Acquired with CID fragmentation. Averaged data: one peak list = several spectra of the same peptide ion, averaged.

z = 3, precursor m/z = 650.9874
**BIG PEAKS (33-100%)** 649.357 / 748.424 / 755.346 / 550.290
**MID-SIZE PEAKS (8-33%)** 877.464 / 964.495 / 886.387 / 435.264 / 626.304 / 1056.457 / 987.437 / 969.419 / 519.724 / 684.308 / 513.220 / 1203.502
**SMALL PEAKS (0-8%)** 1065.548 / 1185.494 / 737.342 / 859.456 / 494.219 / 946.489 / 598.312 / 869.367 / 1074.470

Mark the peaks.
y3 (435.26) | y4 (550.29) | y5 (649.36) | y6 (748.42) | y7 (877.46) | y8 (964.50) | y9 (1065.55) | b5 (513.22) | b6 (626.30) | b7 (755.35) | b8 (886.39) | b9 (987.44) | b10 (1074.47) | b11 (1203.50) | y7-H2O (859.46) | y8-H2O (946.49) | b7-H2O (737.34) | b9-H2O (969.42) | b10-H2O (1056.46) | b11-H2O (1185.49) | a6 (598.31) | internal PDQTLE (684.31)

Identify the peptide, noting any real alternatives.
APDQTLEMTSEVVDFLR
Reliability: 0.99
Also possible: none in contention